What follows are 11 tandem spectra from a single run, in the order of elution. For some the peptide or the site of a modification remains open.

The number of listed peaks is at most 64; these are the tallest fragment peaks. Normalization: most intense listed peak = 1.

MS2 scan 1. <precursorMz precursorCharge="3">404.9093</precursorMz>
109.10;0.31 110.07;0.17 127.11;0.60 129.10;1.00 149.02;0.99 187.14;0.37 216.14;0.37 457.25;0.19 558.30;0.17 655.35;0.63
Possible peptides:
1. KTISKPTGQPR (confidence 90%)
Calculated mass: 1211.6986 Da | Cleavages seen: 3 of 10 | Neutral mass: 1211.706 Da | Cleavage: one end was not made by the enzyme
Fragment annotation:
457.25,y4
558.30,y5
655.35,y6

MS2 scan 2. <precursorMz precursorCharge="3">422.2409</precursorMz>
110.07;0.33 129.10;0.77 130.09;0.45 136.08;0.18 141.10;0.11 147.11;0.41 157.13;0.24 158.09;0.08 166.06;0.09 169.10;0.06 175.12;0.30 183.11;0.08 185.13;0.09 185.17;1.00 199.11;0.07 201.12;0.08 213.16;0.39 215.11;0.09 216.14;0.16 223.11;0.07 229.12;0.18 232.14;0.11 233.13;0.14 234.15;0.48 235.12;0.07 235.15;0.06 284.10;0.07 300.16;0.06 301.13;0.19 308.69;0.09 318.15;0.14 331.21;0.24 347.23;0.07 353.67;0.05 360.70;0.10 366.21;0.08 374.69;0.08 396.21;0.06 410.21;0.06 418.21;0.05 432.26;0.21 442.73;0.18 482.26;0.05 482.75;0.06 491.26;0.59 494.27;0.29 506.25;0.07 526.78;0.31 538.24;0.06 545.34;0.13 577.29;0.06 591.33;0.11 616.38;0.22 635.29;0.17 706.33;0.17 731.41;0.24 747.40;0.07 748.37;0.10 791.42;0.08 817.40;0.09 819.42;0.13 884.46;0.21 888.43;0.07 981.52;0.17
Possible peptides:
1. VLAPHRDELSK (confidence 99%)
Calculated mass: 1263.6935 Da | Cleavages seen: 7 of 10 | Neutral mass: 1263.701 Da | Cleavage: one end was not made by the enzyme
Fragment annotation:
147.11,y1
234.15,y2
347.23,y3
747.40,y6
884.46,y7
442.73,y7²⁺
981.52,y8
491.26,y8²⁺
526.78,y9²⁺
213.16,b2
129.10,y1-H2O
130.09,y1-NH3
216.14,y2-H2O
482.26,y8-H2O²⁺
482.75,y8-NH3²⁺
185.17,a2
141.10,internal AP-CO
157.13,internal LA-CO
169.10,internal AP
183.11,internal LS-H2O
185.13,internal LA
201.12,internal LS
235.12,internal PH
506.25,internal PHRD
538.24,internal HRDE
635.29,internal PHRDE
748.37,internal PHRDEL
110.07,imm H

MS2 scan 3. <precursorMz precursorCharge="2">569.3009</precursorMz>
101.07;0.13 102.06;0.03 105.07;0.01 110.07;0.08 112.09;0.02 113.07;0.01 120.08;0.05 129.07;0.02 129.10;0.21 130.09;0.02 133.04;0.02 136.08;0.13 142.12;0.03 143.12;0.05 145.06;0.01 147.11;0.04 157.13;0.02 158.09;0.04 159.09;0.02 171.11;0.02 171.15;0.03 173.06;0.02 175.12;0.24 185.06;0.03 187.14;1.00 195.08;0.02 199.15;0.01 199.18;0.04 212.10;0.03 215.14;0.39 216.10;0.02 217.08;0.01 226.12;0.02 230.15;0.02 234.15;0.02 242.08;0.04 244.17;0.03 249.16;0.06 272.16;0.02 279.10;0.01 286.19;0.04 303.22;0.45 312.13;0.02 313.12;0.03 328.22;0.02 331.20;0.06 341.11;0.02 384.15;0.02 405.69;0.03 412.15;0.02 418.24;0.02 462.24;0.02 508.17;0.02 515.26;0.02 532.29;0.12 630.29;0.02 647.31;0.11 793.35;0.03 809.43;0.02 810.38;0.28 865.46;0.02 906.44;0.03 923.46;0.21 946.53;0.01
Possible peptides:
1. TLIYGD(cam)DKR (confidence 70%)
2. none of these (confidence 30%)
Neutral mass: 1136.587 Da
Fragment annotation:
175.12,y1
303.22,y2
418.24,y3
647.31,y5
810.38,y6
405.69,y6²⁺
923.46,y7
462.24,y7²⁺
215.14,b2
328.22,b3
158.09,y1-NH3
286.19,y2-NH3
630.29,y5-NH3
793.35,y6-NH3
906.44,y7-NH3
187.14,a2
508.17,internal YGD(cam)D
112.09,imm R-NH3
136.08,imm Y

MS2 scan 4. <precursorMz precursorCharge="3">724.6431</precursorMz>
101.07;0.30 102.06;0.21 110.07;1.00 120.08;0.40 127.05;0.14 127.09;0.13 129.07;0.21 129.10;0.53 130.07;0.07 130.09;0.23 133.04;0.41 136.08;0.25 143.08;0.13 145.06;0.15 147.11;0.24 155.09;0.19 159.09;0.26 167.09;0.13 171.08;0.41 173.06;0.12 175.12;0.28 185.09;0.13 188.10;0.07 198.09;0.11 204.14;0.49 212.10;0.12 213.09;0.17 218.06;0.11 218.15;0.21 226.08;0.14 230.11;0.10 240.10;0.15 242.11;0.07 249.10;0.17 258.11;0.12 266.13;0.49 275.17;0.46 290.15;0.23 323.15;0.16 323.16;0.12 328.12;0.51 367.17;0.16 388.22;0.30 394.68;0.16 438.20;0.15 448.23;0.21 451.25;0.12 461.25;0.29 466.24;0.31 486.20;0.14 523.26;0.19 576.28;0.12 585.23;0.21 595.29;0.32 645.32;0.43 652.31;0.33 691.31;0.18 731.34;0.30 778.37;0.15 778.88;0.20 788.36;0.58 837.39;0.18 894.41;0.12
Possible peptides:
1. HQTVEQNTDGC(cam)NPDD(cam)WAK (confidence 30%)
2. HQTVEQNTDGC(cam)NPDDWAK(cam) (confidence 10%)
3. none of these (confidence 60%)
Neutral mass: 2170.907 Da
Fragment annotation for the leading candidate:
147.11,y1
218.15,y2
576.28,y4
691.31,y5
788.36,y6
394.68,y6²⁺
266.13,b2
367.17,b3
466.24,b4
595.29,b5
837.39,b7
129.10,y1-H2O
130.09,y1-NH3
249.10,b2-NH3
448.23,b4-H2O
101.07,imm Q
102.06,imm E
110.07,imm H
133.04,imm C(cam)
159.09,imm W

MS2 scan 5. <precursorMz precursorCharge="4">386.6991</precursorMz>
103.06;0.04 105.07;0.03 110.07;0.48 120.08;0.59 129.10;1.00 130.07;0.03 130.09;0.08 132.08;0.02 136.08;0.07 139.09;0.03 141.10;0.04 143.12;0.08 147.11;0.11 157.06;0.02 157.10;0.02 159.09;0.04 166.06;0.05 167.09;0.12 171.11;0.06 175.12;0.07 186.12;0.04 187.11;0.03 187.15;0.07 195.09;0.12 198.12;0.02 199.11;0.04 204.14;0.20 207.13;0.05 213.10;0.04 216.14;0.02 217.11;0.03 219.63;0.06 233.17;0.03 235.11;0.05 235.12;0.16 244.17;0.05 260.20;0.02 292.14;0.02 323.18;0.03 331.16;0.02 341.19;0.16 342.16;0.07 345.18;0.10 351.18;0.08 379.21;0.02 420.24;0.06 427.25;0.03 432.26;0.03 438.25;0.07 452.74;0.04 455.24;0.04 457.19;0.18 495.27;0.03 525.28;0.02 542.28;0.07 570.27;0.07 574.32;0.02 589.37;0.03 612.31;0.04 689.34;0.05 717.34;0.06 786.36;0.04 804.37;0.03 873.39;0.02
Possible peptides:
1. SKDFH(cam)LFSSPHGK (confidence 65%)
2. none of these (confidence 35%)
Neutral mass: 1542.767 Da
Fragment annotation:
147.11,y1
204.14,y2
341.19,y3
438.25,y4
219.63,y4²⁺
525.28,y5
612.31,y6
216.14,b2
331.16,b3
129.10,y1-H2O
130.09,y1-NH3
186.12,y2-H2O
187.11,y2-NH3
323.18,y3-H2O
420.24,y4-H2O
198.12,b2-H2O
199.11,b2-NH3
292.14,internal PHG
455.24,internal FH(cam)L
457.19,internal DFH(cam)
542.28,internal H(cam)LFS
570.27,internal DFH(cam)L
110.07,imm H
120.08,imm F

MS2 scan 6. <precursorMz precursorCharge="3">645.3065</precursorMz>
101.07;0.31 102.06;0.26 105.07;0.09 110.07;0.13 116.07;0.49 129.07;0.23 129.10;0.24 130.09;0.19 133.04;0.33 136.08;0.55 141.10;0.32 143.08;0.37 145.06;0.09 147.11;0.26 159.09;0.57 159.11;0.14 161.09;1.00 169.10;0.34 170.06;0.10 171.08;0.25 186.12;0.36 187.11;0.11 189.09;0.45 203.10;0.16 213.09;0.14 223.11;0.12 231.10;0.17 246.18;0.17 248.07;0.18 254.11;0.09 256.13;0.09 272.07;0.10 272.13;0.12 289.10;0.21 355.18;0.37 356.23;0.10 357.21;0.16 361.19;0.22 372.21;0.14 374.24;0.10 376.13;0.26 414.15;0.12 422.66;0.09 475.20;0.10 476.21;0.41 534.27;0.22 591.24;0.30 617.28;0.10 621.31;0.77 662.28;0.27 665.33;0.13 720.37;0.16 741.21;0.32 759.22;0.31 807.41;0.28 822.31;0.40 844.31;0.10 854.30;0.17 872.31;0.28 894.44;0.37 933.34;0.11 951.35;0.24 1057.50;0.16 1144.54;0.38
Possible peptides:
1. TSTEWK(cam)SYSSVSC(cam)QVK (confidence 65%)
2. TSTE(cam)WKSYSSVSC(cam)QVK (confidence 10%)
3. none of these (confidence 25%)
Neutral mass: 1932.898 Da
Fragment annotation for the leading candidate:
147.11,y1
246.18,y2
374.24,y3
534.27,y4
621.31,y5
720.37,y6
807.41,y7
894.44,y8
1057.50,y9
1144.54,y10
665.33,y11²⁺
189.09,b2
129.10,y1-H2O
130.09,y1-NH3
356.23,y3-H2O
357.21,y3-NH3
171.08,b2-H2O
272.13,b3-H2O
161.09,a2
376.13,internal SC(cam)Q
475.20,internal VSC(cam)Q
101.07,imm Q
102.06,imm E
133.04,imm C(cam)
136.08,imm Y
159.09,imm W

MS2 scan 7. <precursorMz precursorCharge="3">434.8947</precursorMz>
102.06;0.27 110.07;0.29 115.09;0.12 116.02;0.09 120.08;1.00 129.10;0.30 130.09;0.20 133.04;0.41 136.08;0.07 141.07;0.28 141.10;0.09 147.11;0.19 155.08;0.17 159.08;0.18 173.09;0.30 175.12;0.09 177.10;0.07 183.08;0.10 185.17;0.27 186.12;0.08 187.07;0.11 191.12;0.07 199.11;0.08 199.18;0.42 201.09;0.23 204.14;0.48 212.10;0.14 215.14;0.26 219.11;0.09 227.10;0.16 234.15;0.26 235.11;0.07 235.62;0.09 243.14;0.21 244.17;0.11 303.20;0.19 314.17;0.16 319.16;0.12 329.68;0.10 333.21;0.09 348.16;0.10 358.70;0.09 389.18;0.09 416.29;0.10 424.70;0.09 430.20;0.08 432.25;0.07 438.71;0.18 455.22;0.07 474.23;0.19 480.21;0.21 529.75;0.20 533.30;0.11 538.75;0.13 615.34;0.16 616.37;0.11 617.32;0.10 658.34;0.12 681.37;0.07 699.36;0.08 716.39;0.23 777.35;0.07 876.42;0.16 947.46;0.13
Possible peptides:
1. LLEAC(cam)TFH(cam)RV (confidence 70%)
2. none of these (confidence 30%)
Neutral mass: 1301.662 Da
Fragment annotation:
615.34,y4
716.39,y5
358.70,y5²⁺
876.42,y6
438.71,y6²⁺
947.46,y7
474.23,y7²⁺
538.75,y8²⁺
699.36,y5-NH3
430.20,y6-NH3²⁺
529.75,y8-H2O²⁺
199.18,a2
314.17,internal LEA
102.06,imm E
110.07,imm H
120.08,imm F
133.04,imm C(cam)

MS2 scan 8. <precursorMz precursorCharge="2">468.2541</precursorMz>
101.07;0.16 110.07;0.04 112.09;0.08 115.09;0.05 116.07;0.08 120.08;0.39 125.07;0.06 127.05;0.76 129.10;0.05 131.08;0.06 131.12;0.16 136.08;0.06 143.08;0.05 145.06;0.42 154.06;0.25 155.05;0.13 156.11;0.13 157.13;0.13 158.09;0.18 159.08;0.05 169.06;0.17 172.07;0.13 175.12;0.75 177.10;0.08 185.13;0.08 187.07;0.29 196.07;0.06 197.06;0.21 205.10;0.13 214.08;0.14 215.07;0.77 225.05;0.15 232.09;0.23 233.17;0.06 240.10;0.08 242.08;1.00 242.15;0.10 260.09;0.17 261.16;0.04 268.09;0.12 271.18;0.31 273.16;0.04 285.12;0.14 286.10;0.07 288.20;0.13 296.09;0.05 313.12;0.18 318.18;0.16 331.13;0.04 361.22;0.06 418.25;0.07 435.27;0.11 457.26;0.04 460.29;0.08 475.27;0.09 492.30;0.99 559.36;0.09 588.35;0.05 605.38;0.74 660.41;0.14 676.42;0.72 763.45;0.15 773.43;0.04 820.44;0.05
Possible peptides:
1. (cam)-DSALGFLR (confidence 85%)
2. D(cam)SALGFLR (confidence 5%)
Calculated mass: 934.4872 Da | Cleavages seen: 7 of 7 | Neutral mass: 934.494 Da
Fragment annotation for the leading candidate:
175.12,y1
288.20,y2
435.27,y3
492.30,y4
605.38,y5
676.42,y6
763.45,y7
260.09,b2
331.13,b3
158.09,y1-NH3
271.18,y2-NH3
418.25,y3-NH3
475.27,y4-NH3
588.35,y5-NH3
242.08,b2-H2O
313.12,b3-H2O
145.06,a1
232.09,a2
131.08,internal SA-CO
157.13,internal AL-CO
159.08,internal SA
177.10,internal GF-CO
185.13,internal AL
205.10,internal GF
233.17,internal FL-CO
242.15,internal ALG
261.16,internal FL
318.18,internal LGF
112.09,imm R-NH3
120.08,imm F

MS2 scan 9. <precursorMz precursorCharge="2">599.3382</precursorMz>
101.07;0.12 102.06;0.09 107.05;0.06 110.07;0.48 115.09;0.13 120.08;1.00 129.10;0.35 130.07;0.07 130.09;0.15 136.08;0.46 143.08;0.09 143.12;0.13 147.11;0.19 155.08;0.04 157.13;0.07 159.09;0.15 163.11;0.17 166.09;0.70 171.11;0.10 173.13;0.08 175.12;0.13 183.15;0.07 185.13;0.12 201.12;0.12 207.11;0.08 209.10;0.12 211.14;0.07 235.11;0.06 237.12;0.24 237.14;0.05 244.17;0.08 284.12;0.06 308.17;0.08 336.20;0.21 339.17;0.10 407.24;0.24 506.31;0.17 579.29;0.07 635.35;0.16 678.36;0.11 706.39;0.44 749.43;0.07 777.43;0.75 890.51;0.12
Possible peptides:
1. VVHAVEAALAAF (confidence 99%)
Calculated mass: 1196.6554 Da | Cleavages seen: 9 of 11 | Neutral mass: 1196.662 Da | Cleavage: one end was not made by the enzyme
Fragment annotation:
166.09,y1
237.12,y2
336.20,b3
407.24,b4
506.31,b5
635.35,b6
706.39,b7
777.43,b8
890.51,b9
749.43,a8
115.09,internal AA-CO
143.08,internal AA
143.12,internal AV-CO
157.13,internal AL-CO
171.11,internal AV
185.13,internal AL
209.10,internal HA
237.14,internal VH
308.17,internal VHA
102.06,imm E
110.07,imm H
120.08,imm F

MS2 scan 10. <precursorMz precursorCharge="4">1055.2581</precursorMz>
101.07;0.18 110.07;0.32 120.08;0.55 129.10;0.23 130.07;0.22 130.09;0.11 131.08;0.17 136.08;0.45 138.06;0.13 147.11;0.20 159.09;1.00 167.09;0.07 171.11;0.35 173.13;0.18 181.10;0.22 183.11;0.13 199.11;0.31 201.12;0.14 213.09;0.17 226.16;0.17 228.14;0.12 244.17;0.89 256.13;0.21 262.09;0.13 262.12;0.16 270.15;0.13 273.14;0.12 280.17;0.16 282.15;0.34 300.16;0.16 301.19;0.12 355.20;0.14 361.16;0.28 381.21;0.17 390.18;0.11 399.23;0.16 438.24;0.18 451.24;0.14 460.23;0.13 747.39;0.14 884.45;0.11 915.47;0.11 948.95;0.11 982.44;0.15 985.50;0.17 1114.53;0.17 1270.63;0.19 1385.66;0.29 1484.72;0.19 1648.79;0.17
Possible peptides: unassigned
Neutral mass: 4217.003 Da

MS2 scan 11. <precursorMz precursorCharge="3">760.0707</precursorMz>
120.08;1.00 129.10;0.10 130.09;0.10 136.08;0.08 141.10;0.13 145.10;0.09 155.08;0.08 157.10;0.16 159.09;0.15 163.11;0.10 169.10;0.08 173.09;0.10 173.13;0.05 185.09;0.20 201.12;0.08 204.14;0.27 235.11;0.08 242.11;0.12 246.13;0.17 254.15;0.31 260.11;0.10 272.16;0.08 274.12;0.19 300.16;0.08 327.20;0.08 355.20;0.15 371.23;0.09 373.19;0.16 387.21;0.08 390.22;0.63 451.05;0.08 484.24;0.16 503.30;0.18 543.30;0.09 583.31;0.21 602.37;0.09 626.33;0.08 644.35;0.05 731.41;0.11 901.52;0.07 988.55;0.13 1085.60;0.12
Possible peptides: unassigned
Neutral mass: 2277.190 Da

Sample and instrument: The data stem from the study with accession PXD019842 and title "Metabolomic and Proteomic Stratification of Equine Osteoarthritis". The sample was prepared from Equus caballus. Recorded for this sample: material: synovial fluid; extract: native (no depletion). Digestion was done with trypsin. The mass spectrometer was Q Exactive.